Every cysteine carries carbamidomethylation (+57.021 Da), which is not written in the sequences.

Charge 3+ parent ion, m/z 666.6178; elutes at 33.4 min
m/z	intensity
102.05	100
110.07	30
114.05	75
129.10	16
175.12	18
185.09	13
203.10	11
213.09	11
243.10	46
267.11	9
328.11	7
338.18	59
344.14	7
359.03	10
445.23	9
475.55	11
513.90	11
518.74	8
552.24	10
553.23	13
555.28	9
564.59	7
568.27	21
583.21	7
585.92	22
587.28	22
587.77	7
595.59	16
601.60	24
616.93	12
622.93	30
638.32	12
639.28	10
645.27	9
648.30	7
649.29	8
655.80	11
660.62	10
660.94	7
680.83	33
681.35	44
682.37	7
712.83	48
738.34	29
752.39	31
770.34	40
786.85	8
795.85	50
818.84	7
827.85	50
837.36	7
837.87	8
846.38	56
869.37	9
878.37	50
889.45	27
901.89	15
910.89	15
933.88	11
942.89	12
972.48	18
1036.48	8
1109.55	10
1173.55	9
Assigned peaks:
175.12  y1 +R
338.18  y2 +Y
568.27  y4 +TE
681.35  y5 +L
752.39  y6 +A
889.45  y7 +H
445.23  y7(2+)
1036.48  y8 +M[Oxidation]
518.74  y8(2+)
1173.55  y9 +H
587.28  y9(2+)
655.80  y10(2+) +H
712.83  y12(2+) +GG
770.34  y13(2+) +D
827.85  y14(2+) +D
552.24  y14(3+)
878.37  y15(2+) +T
585.92  y15(3+)
942.89  y16(2+) +E
114.05  b1 +[Acetyl]-A
243.10  b2 +E
344.14  b3 +T
972.48  y8-64
680.83  y12-64(2+)
738.34  y13-64(2+)
795.85  y14-64(2+)
818.84  y14-18(2+)
846.38  y15-64(2+)
869.37  y15-18(2+)
910.89  y16-64(2+)
933.88  y16-18(2+)
660.62  precursor-18(3+)
660.94  precursor-17(3+)
102.05  imm. E
110.07  imm. H
Putative peptide: [Acetyl]-AETDDGGHHM[Oxidation]HALTEYR
Match confidence: 99%
Modified residues: acetylation on the N-terminus and oxidation on M10; Elemental formula: C82H120N26O31S; Monoisotopic mass: 1996.8334 Da; Matched intensity: 76%; Cleavages seen: 14 of 16; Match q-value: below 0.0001; Neutral mass: 1996.832 Da; Order not fixed by the main ion series: T14-E15

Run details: The sample originates from Marchantia polymorpha. Recorded for this sample: run type: fraction series; material: thallus with rhizoids; pooled conditions: Tak-1, Tak-2, Mpfer-1, Mpmri-1; extract: strong cation exchange fractionation; fraction: SCX fraction 8. Digest: trypsin. The peptide ions were fragmented by HCD; the mass spectrometer was Q Exactive Plus.